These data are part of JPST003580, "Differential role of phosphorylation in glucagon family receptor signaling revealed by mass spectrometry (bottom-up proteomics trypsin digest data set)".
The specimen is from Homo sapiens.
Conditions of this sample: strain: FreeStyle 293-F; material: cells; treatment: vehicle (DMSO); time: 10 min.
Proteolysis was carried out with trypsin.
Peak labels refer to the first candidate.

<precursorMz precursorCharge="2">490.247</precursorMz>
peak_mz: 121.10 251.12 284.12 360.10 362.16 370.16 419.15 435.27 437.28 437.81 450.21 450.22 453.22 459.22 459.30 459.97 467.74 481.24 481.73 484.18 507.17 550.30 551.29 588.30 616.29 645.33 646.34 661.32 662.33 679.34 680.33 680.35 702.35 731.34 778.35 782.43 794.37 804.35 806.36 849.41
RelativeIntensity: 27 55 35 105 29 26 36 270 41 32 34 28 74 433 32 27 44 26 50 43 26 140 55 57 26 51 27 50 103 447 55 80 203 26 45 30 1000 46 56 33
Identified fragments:
- b2-NH3+, 284.12
- internal DED, 360.10
- y3+, 435.27
- precursor-H2O++, 481.24
- precursor-NH3++, 481.73
- y4+, 550.30
- y5-H2O+, 661.32
- y5+, 679.34
- y6+, 794.37
Putative IDs:
- [+57.0215]-KDEDLFR (good, 85%)
Chemical formula: C42H66N12O15
Explained intensity: 53%
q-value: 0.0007
Protein match: Barrier-to-autointegration factor (BANF1, O75531)
Location: 54-60